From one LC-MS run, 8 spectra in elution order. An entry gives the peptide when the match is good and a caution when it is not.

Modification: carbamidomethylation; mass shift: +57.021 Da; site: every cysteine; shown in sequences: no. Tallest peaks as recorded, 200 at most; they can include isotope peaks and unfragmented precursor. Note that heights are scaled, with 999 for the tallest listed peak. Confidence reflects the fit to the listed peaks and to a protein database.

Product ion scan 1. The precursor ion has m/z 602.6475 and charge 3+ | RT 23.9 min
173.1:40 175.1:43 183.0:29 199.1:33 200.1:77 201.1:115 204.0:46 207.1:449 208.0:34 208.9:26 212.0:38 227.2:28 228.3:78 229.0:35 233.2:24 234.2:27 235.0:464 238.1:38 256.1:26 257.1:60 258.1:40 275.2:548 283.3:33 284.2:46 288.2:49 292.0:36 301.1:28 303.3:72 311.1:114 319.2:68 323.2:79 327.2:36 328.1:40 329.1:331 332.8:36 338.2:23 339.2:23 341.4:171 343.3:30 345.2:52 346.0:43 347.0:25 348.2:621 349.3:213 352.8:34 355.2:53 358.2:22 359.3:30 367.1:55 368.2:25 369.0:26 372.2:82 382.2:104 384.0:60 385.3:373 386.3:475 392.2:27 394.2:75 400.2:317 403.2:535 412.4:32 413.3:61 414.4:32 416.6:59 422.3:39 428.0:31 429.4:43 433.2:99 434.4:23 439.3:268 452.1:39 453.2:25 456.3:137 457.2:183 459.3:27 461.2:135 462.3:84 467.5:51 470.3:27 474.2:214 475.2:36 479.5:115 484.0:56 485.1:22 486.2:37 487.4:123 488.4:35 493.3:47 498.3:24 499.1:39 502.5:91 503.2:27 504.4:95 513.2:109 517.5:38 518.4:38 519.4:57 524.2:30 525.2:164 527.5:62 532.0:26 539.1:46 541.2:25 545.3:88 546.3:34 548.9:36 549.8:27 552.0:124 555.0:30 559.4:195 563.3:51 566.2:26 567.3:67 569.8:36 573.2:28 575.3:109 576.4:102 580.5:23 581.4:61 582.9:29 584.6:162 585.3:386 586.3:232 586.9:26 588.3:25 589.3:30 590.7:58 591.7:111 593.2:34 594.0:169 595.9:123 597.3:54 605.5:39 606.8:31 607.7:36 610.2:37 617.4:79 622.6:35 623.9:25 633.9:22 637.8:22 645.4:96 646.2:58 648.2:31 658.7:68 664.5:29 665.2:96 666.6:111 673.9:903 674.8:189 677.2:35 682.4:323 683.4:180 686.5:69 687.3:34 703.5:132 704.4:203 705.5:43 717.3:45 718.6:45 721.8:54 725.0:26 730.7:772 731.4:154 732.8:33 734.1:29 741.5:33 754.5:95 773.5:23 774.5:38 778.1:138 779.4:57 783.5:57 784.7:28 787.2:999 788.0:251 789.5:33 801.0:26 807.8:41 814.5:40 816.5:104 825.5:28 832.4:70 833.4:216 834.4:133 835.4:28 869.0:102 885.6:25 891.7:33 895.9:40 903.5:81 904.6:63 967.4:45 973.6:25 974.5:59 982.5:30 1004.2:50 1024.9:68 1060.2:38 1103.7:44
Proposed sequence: KVIASAM[Oxidation]ANAEQTEGLR at M+1, 80%; alternatively KVIASAM[Oxidation]AN[Deamidated]AEQTEGLR, 15%
Source protein: Large ribosomal subunit protein uL22 (rplV, U1G9Q9)
Fragment annotation for the first candidate: 175.1 is y1, 207.1 is b4++, 341.4 is b3, 345.2 is y3, 456.3 is y4-H2O, 457.2 is y4-NH3, 474.2 is y4, 475.2 is y4 isotope, 487.4 is b10++, 552.0 is b11++, 575.3 is y5, 666.6 is b13++, 703.5 is y6, 730.7 is b14++, 832.4 is y7, 903.5 is y8, 973.6 is b10

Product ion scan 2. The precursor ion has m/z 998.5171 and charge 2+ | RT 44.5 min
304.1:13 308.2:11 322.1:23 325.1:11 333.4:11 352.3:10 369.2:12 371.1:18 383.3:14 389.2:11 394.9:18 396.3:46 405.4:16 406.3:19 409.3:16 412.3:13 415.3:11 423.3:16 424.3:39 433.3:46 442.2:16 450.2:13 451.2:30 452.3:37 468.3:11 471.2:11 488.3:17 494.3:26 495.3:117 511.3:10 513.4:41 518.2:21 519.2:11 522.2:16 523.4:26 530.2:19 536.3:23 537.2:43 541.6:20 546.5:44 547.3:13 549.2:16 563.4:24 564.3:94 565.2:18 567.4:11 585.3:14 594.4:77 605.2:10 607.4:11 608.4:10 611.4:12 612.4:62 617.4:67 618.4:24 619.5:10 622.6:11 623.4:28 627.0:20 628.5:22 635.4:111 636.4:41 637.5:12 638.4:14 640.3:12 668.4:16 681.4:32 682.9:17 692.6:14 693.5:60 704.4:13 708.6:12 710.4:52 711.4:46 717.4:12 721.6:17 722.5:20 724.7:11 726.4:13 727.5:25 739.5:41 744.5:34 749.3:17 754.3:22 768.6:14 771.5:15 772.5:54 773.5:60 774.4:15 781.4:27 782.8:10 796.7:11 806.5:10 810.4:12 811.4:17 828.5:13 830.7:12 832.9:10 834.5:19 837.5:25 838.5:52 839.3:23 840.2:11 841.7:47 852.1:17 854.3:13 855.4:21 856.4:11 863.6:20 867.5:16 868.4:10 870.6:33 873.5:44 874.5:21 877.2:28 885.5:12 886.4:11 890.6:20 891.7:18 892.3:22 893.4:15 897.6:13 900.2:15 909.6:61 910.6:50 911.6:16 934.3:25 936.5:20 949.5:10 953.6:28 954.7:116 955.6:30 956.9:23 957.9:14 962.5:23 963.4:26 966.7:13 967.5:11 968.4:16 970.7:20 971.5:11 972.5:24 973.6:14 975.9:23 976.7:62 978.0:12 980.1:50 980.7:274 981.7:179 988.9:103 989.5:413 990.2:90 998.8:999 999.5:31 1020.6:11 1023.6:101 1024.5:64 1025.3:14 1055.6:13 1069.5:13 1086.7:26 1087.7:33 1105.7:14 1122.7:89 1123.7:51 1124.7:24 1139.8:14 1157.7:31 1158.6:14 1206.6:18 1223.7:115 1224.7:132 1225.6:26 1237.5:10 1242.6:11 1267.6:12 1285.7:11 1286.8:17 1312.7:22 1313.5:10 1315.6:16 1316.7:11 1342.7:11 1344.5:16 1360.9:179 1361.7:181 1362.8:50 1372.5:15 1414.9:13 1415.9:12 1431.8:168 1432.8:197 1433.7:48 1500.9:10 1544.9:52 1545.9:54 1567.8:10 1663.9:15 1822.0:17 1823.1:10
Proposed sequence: ELAHLAHTVNAGAFMVGTR at M+1, 60%; alternatively ELAHLAHTVN[Deamidated]AGAFMVGTR, 40%
Source protein: Integral membrane protein (H641_02152, U1GME0)
Fragment annotation for the first candidate: 333.4 is y3, 415.3 is y4-NH3, 423.3 is a4, 433.3 is b4-H2O, 451.2 is b4, 546.5 is b5-H2O, 563.4 is y5, 564.3 is b5, 565.2 is b5 isotope, 612.4 is y12++, 617.4 is b6-H2O, 635.4 is b6, 636.4 is b6 isotope, 693.5 is y6-NH3, 710.4 is y6, 744.5 is a7, 772.5 is b7, 781.4 is y7, 838.5 is y8, 839.3 is y8 isotope, 841.7 is y16++, 855.4 is b8-H2O, 856.4 is b8-H2O isotope, 873.5 is b8, 874.5 is b8 isotope, 909.6 is y9, 972.5 is b9, 973.6 is b9 isotope, 988.9 is p-H2O++, 1023.6 is y10, 1024.5 is y10 isotope, 1086.7 is b10, 1122.7 is y11, 1123.7 is y11 isotope, 1139.8 is b11-H2O, 1157.7 is b11, 1158.6 is b11 isotope, 1223.7 is y12, 1285.7 is b13, 1360.9 is y13, 1361.7 is y13 isotope, 1431.8 is y14, 1432.8 is b14, 1433.7 is b14 isotope, 1544.9 is y15

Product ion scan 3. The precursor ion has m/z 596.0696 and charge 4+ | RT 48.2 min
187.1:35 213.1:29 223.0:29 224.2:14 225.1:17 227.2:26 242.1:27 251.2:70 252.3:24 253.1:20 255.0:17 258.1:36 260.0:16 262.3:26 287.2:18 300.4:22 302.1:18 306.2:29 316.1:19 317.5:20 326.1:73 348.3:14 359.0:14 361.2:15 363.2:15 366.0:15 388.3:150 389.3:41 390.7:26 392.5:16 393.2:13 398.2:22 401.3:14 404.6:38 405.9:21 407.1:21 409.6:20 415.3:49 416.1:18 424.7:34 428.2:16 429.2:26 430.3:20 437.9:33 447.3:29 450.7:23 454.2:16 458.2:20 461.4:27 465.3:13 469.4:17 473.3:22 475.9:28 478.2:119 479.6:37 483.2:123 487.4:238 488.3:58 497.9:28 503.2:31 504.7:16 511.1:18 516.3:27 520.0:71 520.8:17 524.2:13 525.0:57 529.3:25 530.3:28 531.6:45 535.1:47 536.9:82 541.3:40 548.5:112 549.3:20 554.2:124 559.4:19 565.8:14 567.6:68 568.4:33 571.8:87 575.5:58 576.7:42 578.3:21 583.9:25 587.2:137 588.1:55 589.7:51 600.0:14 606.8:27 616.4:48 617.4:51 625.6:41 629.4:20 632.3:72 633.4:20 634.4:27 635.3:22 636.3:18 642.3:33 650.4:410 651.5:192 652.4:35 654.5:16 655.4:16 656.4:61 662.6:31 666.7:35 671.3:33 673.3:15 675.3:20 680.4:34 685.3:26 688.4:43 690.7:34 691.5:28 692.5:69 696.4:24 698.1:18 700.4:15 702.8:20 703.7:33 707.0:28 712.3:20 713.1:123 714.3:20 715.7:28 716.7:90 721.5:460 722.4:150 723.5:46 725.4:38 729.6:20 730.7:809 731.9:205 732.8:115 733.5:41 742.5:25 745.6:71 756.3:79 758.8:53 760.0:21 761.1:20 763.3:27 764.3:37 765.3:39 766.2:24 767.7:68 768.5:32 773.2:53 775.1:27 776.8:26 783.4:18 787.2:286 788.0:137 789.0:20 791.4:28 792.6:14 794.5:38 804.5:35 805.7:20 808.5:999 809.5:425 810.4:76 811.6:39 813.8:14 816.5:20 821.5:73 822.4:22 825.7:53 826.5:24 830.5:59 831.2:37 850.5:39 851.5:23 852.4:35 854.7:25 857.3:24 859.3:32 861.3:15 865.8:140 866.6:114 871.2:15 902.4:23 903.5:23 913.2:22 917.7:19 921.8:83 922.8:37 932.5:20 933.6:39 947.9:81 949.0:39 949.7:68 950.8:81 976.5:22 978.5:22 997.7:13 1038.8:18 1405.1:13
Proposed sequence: VSIDEKDYRPQQISAYVLQK at M+1, 98%
Elemental formula: C106H170N28O34
Cleavages seen: 8 of 19
Source protein: Chaperone protein DnaK (dnaK, U1FCX6)
Residues whose order the peaks leave open: V1-S2, I3-D4, E5-Q12, L18-K20
Fragment annotation: 187.1 is b2, 388.3 is y3, 389.3 is y3 isotope, 415.3 is b4, 416.1 is b4 isotope, 487.4 is y4, 488.3 is y4 isotope, 554.2 is b14+++ or b9++, 650.4 is y5, 651.5 is y5 isotope, 721.5 is y6, 722.4 is y6 isotope, 730.7 is b12++, 787.2 is b13++, 808.5 is y7, 809.5 is y7 isotope, 865.8 is b15++, 921.8 is y8, 922.8 is y8 isotope, 947.9 is b16++

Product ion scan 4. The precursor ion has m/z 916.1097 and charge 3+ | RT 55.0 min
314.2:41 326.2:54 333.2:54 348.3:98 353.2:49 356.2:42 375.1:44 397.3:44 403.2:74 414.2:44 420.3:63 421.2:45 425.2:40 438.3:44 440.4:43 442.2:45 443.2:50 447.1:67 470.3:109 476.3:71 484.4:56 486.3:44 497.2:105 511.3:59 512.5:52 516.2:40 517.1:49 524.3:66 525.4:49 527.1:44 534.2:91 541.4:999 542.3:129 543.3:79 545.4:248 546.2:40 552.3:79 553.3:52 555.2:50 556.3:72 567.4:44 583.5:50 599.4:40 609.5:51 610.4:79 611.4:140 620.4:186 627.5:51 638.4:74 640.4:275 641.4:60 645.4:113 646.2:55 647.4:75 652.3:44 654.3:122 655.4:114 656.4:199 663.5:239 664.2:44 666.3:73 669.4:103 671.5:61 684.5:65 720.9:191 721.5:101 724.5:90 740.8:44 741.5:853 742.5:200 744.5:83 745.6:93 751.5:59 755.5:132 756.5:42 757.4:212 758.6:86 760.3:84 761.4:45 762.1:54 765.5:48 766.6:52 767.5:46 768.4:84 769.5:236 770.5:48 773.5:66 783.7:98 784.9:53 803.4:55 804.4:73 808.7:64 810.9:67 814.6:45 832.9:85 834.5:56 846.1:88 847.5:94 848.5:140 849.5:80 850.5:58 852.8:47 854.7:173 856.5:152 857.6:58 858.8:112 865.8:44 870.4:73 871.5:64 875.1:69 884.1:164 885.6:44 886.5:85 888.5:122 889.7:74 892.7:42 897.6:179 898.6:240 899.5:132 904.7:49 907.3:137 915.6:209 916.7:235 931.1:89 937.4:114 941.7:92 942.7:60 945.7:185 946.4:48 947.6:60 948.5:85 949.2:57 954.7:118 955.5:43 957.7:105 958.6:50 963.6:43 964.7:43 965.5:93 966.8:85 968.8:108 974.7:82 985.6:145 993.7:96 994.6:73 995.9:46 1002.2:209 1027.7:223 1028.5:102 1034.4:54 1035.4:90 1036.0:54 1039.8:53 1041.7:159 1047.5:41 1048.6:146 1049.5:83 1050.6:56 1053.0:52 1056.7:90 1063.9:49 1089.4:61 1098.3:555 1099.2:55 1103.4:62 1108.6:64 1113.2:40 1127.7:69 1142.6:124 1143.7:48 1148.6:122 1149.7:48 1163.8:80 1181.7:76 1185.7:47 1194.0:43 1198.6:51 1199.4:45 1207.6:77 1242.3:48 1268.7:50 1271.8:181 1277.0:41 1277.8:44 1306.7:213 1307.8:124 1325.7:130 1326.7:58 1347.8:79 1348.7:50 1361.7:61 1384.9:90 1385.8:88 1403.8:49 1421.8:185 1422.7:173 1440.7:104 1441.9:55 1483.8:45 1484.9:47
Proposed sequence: TATFMPKPIFGDN[Deamidated]GSGMHVHSSLWK, 98%
Elemental formula: C124H184N32O35S2
Cleavages seen: 12 of 24
Source protein: Glutamine synthetase (H641_07422, U1F9V5)
Residues whose order the peaks leave open: T1-F4, P6-K7, P8-D12, G16-M17, S21-L23, W24-K25
Fragment annotation: 333.2 is y2, 534.2 is b5-H2O, 552.3 is b5, 620.4 is y5, 663.5 is y12++, 720.9 is y13++, 757.4 is y6, 758.6 is y6 isotope, 783.7 is b15++, 856.5 is y7, 857.6 is y7 isotope, 985.6 is y18++, 993.7 is y8, 994.6 is y8 isotope, 1098.3 is y20++, 1163.8 is y21++, 1181.7 is y10, 1268.7 is y11, 1306.7 is b12, 1307.8 is b12 isotope, 1325.7 is y12, 1326.7 is y12 isotope, 1421.8 is b13, 1422.7 is b13 isotope, 1440.7 is y13

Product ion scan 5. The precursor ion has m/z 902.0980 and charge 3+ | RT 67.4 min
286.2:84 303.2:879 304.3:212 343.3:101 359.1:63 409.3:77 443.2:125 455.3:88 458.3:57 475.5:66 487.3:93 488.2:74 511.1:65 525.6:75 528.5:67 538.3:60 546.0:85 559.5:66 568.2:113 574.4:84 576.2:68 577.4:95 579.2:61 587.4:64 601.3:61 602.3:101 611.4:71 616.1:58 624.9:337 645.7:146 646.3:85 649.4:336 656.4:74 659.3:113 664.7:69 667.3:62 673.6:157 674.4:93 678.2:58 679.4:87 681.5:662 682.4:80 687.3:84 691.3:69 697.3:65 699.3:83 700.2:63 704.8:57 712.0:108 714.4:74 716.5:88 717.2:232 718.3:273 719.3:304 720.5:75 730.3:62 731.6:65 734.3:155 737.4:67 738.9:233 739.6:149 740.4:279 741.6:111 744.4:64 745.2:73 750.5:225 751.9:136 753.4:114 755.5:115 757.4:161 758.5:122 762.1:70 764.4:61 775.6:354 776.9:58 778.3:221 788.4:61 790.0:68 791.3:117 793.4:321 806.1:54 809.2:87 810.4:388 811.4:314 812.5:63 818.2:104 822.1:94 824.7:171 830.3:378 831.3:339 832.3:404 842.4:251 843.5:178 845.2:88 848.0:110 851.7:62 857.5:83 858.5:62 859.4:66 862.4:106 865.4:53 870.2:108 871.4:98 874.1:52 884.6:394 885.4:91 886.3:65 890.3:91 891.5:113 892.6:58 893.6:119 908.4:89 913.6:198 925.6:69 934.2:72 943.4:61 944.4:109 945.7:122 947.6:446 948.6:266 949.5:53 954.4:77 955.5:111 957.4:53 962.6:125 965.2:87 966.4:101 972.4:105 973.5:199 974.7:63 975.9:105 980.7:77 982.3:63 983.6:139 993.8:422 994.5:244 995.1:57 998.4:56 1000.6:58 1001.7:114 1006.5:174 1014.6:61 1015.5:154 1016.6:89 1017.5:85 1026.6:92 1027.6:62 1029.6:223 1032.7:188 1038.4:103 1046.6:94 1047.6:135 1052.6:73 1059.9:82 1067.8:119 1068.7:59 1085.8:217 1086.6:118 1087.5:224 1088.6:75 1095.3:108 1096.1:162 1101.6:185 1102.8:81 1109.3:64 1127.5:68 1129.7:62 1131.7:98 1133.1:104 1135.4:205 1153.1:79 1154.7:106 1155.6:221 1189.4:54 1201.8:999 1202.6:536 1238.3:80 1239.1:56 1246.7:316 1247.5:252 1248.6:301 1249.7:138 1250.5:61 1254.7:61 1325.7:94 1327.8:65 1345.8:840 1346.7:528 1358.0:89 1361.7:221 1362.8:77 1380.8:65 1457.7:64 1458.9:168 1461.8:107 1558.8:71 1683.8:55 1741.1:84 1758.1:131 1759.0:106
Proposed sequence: VLN[Deamidated]DEFGIEHGIMTTVHAYTGDQR, 90%
Elemental formula: C117H178N32O40S
Cleavages seen: 15 of 23
Source protein: Glyceraldehyde-3-phosphate dehydrogenase (H641_06730, U1EWK7)
Residues whose order the peaks leave open: V1-L2, N3-D4, E5-F6, E9-H10, G11-I12, T20-D22, Q23-R24
Fragment annotation: 286.2 is y2-NH3, 303.2 is y2, 443.2 is b4, 458.3 is y4-NH3, 574.4 is y10++, 576.2 is y5, 624.9 is y11++, 681.5 is y12-H2O++, 719.3 is b6, 775.6 is y14++, 793.4 is y21+++ or y7-NH3, 810.4 is y7, 830.3 is b15++, 908.4 is y16++, 947.6 is y8, 948.6 is y8 isotope, 965.2 is y17++, 983.6 is b18++, 993.8 is y18++, 1046.6 is y9, 1131.7 is y20++, 1155.6 is b10, 1201.8 is b22++, 1246.7 is y22++, 1248.6 is y11, 1249.7 is y11 isotope, 1325.7 is b12

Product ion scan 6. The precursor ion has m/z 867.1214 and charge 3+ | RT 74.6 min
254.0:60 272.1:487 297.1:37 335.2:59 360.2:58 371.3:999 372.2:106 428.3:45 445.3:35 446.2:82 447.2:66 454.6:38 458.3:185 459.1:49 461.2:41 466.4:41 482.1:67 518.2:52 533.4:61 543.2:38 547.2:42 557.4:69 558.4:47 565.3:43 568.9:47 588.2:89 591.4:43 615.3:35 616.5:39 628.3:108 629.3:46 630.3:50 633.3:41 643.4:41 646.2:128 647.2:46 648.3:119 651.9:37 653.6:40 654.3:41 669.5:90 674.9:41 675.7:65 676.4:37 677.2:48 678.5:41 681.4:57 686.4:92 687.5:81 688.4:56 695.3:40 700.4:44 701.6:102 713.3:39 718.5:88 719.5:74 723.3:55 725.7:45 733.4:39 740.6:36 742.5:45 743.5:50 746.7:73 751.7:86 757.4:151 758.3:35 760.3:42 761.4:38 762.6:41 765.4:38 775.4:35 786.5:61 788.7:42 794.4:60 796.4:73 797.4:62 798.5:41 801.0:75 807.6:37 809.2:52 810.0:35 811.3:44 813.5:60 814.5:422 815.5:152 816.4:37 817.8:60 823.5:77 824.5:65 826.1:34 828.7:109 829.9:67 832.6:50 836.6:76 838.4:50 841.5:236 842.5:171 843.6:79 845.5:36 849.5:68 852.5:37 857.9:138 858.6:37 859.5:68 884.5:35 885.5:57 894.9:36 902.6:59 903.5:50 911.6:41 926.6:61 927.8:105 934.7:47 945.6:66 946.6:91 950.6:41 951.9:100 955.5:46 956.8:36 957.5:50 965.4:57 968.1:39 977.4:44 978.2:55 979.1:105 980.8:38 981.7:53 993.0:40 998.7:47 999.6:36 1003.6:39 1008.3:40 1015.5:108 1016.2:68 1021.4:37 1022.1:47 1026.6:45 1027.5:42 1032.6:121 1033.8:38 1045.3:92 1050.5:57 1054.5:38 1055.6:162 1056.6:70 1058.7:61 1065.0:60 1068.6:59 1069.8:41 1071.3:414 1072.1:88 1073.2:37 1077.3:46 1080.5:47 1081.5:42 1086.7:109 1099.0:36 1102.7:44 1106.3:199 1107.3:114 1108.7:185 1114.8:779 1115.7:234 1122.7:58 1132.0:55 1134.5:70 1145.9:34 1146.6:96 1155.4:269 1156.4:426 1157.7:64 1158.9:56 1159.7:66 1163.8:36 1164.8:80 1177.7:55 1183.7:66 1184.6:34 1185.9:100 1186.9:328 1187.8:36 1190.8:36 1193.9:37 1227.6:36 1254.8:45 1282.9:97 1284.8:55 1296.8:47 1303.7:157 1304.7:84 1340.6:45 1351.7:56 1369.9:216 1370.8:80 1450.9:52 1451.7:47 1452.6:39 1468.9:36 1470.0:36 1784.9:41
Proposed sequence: DGSSVTVNVPVTFPEAALGAEVSVPR at M+1, 99%
Elemental formula: C114H184N30O39
Cleavages seen: 17 of 25
Source protein: Chaperone protein DnaJ (dnaJ, U1FBP9)
Residues whose order the peaks leave open: D1-V5, P10-V11, P14-A16, P25-R26
Fragment annotation: 272.1 is y2, 371.3 is y3, 372.2 is y3 isotope, 446.2 is b5, 458.3 is y4, 459.1 is y4 isotope, 547.2 is b6, 557.4 is y5, 628.3 is b7-H2O, 629.3 is b7-H2O isotope, 646.2 is b7, 647.2 is b7 isotope, 648.3 is y13++, 669.5 is y6-NH3, 686.4 is y6, 757.4 is y7, 758.3 is y7 isotope, 760.3 is b8, 814.5 is y8, 815.5 is y8 isotope, 841.5 is b9-H2O, 859.5 is b9, 927.8 is y9, 998.7 is y10, 999.6 is y10 isotope, 1055.6 is b11, 1056.6 is b11 isotope, 1071.3 is b22++, 1114.8 is b23++, 1156.4 is b12, 1303.7 is b13, 1304.7 is b13 isotope, 1784.9 is b18

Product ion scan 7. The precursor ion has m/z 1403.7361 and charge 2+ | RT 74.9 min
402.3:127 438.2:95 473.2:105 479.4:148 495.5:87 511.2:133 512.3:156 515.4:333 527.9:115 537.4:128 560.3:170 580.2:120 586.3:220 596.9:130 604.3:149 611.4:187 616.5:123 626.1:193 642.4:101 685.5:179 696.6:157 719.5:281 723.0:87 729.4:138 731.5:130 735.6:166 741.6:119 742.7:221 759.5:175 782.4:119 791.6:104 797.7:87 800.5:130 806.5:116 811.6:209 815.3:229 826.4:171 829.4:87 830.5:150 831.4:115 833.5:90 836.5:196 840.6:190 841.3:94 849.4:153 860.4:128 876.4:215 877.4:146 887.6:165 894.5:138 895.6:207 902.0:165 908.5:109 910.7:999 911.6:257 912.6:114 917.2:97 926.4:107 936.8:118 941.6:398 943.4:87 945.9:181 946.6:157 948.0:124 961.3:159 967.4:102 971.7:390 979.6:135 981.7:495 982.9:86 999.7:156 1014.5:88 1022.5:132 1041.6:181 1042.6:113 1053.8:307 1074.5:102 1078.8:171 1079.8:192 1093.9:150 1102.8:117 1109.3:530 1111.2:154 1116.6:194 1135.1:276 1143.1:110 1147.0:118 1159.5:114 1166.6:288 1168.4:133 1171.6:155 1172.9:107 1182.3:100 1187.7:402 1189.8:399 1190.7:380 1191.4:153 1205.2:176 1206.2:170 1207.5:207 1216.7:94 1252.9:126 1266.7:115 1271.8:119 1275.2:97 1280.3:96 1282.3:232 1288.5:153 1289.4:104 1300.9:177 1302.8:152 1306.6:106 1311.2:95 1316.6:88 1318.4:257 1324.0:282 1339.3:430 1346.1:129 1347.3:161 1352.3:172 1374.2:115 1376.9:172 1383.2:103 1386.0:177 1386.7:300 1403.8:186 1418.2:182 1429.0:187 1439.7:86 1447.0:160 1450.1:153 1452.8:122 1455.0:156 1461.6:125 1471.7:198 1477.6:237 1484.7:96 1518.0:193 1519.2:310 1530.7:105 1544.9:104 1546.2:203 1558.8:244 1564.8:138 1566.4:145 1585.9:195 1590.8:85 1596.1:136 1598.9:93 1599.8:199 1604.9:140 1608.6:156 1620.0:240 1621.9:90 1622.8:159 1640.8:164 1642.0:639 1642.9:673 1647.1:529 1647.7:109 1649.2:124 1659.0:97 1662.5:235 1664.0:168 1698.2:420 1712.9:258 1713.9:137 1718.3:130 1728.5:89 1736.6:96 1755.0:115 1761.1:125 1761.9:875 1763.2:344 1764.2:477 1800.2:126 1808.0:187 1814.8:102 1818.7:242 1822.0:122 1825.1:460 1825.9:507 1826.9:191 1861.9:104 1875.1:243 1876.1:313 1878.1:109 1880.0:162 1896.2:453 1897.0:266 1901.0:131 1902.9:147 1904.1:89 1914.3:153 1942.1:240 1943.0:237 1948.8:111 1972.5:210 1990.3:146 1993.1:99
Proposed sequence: EGGTVSLSSLLDEAEQHAAPNIALAAIK at M+1, 85%
Elemental formula: C121H201N33O43
Cleavages seen: 13 of 27
Source protein: Arginine--tRNA ligase (argS, A0A9X5LTM4)
Residues whose order the peaks leave open: E1-S8, S9-L10, E15-Q16, H17-A18, N21-I22, A25-K28
Fragment annotation: 402.3 is y4, 515.4 is y5, 586.3 is y6, 616.5 is a7, 731.5 is b8, 800.5 is b9-H2O, 910.7 is y9, 911.6 is y9 isotope, 981.7 is y10, 1159.5 is b12, 1189.8 is y12, 1288.5 is b13, 1289.4 is b13 isotope, 1447.0 is y14, 1518.0 is y15, 1598.9 is b16-H2O, 1599.8 is b16-NH3, 1647.1 is y16, 1761.9 is y17, 1825.1 is b18, 1825.9 is b18 isotope, 1875.1 is y18, 1876.1 is y18 isotope, 1896.2 is b19, 1993.1 is b20

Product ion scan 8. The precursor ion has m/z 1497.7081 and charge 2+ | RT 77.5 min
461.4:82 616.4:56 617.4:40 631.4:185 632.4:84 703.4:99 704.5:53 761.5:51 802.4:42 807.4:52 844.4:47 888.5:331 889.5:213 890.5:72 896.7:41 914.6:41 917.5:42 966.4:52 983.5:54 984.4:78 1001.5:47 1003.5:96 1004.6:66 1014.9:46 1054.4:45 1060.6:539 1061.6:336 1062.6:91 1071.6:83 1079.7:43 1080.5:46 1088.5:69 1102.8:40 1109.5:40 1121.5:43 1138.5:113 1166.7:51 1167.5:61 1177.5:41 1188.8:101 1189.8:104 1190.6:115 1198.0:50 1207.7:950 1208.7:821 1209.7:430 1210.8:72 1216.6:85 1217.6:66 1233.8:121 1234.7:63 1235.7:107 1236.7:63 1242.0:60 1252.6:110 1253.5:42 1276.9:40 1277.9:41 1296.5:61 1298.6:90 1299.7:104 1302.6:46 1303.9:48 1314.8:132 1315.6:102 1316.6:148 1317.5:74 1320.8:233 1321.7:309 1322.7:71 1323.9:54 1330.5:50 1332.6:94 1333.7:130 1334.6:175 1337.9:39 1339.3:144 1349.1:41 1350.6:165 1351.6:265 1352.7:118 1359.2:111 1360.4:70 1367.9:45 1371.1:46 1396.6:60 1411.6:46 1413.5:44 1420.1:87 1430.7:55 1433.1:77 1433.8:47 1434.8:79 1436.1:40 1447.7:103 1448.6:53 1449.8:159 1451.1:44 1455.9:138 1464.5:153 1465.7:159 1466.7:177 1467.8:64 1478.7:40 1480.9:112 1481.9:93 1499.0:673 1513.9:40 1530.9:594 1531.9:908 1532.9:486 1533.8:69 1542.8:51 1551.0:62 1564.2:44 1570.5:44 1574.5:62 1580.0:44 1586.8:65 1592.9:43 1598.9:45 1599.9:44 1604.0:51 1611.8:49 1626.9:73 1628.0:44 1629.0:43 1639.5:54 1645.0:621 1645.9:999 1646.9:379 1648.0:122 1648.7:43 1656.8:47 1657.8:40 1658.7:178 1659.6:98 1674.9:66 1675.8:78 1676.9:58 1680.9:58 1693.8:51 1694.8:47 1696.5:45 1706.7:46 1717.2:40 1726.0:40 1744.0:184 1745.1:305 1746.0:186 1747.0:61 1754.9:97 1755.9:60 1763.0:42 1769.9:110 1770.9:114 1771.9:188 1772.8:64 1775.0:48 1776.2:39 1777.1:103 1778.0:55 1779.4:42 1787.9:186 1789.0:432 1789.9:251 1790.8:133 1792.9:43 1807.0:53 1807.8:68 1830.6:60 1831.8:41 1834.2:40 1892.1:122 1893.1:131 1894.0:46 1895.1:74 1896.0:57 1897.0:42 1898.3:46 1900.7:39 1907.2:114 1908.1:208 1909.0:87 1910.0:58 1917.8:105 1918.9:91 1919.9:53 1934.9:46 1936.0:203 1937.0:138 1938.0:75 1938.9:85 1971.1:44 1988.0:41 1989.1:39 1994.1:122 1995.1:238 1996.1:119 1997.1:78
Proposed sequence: NGFMN[Deamidated]YDSASYVNPLIFGDGAEGITNAR, 45%; alternatively N[Deamidated]GFMNYDSASYVNPLIFGDGAEGITNAR, 45%
Fragment annotation for the first candidate: 461.4 is y4, 631.4 is y6, 632.4 is y6 isotope, 888.5 is y9, 889.5 is y9 isotope, 983.5 is b9-H2O, 984.4 is b9-NH3, 1001.5 is b9, 1003.5 is y10, 1004.6 is y10 isotope, 1060.6 is y11, 1061.6 is y11 isotope, 1088.5 is b10, 1190.6 is y12-NH3, 1207.7 is y12, 1208.7 is y12 isotope, 1320.8 is y13, 1332.6 is b12-H2O, 1333.7 is b12-NH3, 1350.6 is b12, 1433.8 is y14, 1447.7 is b13-NH3, 1448.6 is b13-NH3 isotope, 1530.9 is y15, 1626.9 is y16-H2O, 1645.0 is y16, 1656.8 is b15-H2O, 1674.9 is b15, 1675.8 is b15 isotope, 1726.0 is y17-H2O, 1744.0 is y17, 1769.9 is b16-H2O, 1787.9 is b16, 1907.2 is y18, 1934.9 is b17, 1994.1 is y19

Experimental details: The specimen is from Cutibacterium granulosum DSM 20700. Protease: trypsin. Peptides were fragmented with CID and the spectra were recorded on Orbitrap Fusion Lumos. MS2 resolution: low (0.5 m/z tolerance).